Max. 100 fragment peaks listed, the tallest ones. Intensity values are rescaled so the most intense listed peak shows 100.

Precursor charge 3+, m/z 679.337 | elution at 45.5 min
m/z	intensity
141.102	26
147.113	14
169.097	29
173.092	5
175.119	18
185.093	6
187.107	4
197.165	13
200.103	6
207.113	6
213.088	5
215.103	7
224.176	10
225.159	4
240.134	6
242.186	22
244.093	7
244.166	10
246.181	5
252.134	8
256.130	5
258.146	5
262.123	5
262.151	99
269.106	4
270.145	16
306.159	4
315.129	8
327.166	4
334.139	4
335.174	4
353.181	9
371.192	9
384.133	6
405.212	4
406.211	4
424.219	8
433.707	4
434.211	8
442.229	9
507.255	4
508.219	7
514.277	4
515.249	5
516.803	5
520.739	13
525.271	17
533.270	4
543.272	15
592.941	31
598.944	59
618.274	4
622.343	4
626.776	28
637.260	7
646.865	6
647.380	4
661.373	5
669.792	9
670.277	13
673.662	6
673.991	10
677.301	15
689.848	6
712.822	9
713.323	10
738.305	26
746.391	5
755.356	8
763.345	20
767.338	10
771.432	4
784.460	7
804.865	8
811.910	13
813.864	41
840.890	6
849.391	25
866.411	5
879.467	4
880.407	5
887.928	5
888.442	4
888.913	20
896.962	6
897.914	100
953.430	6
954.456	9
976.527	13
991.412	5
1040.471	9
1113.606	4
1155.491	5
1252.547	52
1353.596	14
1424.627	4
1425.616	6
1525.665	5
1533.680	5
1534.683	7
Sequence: KLPATTATPDSSKTEMDSR
How sure: firm
Chemical formula: C83H142N24O33S
Monoisotopic mass: 2034.9892 Da
Share of listed intensity explained: 67%
Bond coverage: 17 of 18
Protein match: SH3 domain-containing kinase-binding protein 1 (SH3KBP1, Q96B97)
Taxon: Homo sapiens
Residues whose order the peaks leave open: M16-D17
Annotation:
| m/z | ion |
|---|---|
| 175.12 | y1 |
| 262.15 | y2 |
| 508.22 | y4 |
| 637.26 | y5 |
| 738.31 | y6 |
| 866.41 | y7 |
| 433.71 | y7 2+ |
| 953.43 | y8 |
| 1040.47 | y9 |
| 520.74 | y9 2+ |
| 1155.49 | y10 |
| 1252.55 | y11 |
| 626.78 | y11 2+ |
| 1353.60 | y12 |
| 677.30 | y12 2+ |
| 1424.63 | y13 |
| 712.82 | y13 2+ |
| 1525.67 | y14 |
| 763.35 | y14 2+ |
| 813.86 | y15 2+ |
| 849.39 | y16 2+ |
| 897.91 | y17 2+ |
| 598.94 | y17 3+ |
| 954.46 | y18 2+ |
| 242.19 | b2 |
| 784.46 | b8 |
| 887.93 | b17 2+ |
| 618.27 | y11-NH3 2+ |
| 804.87 | y15-H2O 2+ |
| 888.91 | y17-H2O 2+ |
| 224.18 | b2-H2O |
| 225.16 | b2-NH3 |
| 673.66 | precursor-NH3 3+ |
| 141.10 | int PA-CO |
| 169.10 | int PA |
| 173.09 | int AT |
| 185.09 | int PD-CO |
| 213.09 | int PD |
| 252.13 | int PAT-H2O |
| 270.15 | int PAT |
| 371.19 | int PATT |
| 442.23 | int PATTA |
| 515.25 | int PDSSK |
| 673.99 | precursor-NH3 3+ isotope |
| 713.32 | y13 2+ isotope |

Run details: The study's record names Homo sapiens and Mus musculus. Proteolysis was carried out with trypsin. The mass spectrometer was Q Exactive.